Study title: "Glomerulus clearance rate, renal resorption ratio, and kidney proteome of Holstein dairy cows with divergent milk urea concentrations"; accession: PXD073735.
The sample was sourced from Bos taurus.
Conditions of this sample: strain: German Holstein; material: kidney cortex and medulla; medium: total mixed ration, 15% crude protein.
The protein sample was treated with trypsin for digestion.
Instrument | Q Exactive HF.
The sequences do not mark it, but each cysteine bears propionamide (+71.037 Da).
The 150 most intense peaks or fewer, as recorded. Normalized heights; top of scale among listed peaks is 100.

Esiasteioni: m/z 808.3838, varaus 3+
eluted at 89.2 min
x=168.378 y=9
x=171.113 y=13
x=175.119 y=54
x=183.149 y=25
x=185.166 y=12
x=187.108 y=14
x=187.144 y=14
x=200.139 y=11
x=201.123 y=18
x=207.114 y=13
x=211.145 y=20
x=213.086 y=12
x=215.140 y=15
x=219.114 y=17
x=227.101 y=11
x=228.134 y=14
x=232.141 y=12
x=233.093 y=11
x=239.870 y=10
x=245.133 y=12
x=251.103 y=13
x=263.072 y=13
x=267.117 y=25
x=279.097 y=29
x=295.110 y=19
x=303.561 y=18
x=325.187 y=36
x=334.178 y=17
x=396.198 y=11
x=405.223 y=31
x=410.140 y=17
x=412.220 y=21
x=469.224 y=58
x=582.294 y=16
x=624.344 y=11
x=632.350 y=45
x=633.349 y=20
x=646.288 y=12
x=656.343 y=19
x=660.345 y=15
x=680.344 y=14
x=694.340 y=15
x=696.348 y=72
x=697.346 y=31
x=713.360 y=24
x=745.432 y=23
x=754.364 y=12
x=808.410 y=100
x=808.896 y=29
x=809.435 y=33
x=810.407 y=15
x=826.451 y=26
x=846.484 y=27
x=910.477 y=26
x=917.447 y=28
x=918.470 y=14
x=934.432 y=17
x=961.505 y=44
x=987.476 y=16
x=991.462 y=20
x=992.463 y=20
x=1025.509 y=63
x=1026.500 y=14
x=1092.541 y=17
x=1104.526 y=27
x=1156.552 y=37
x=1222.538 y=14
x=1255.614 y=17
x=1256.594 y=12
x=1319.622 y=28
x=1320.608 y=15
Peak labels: 175.119 = y1 +R | 469.224 = y3 +FM[Oxidation] | 696.348 = y5 +NI | 405.223 = y6++ +L | 910.477 = y7 +T | 1025.509 = y8 +D | 1156.552 = y9 +M | 1319.622 = y10 +Y | 279.097 = b2 +YD | 934.432 = b8 | 991.462 = b9 +G | 1104.526 = b10 +I | 632.350 = y5-CH4SO | 745.432 = y6-CH4SO | 846.484 = y7-CH4SO | 961.505 = y8-CH4SO | 1255.614 = y10-CH4SO | 251.103 = a2 | 325.187 = PIN internal | 334.178 = GIY internal | 410.140 = YMD internal | 412.220 = PINS internal | 656.343 = PINSML internal | 633.349 = y5-CH4SO iso1 | 697.346 = y5 iso1 | 992.463 = b9 iso1
Call: YDPINSMLGIYMDTLNIFM[Oxidation]R
ID confidence: very high, 99%
Next best: none in contention
Molecular formula: C108H167N25O32S3 | Precursor error: -3.1 ppm | Matched intensity: 50% | From protein: Growth hormone inducible transmembrane protein (GHITM, Q3SZK3) | Location: 313-332 | Precursor neutral mass: 2422.130 Da | Residues the ladder does not order: Y1-D2, P3-L8, N16-I17, F18-M19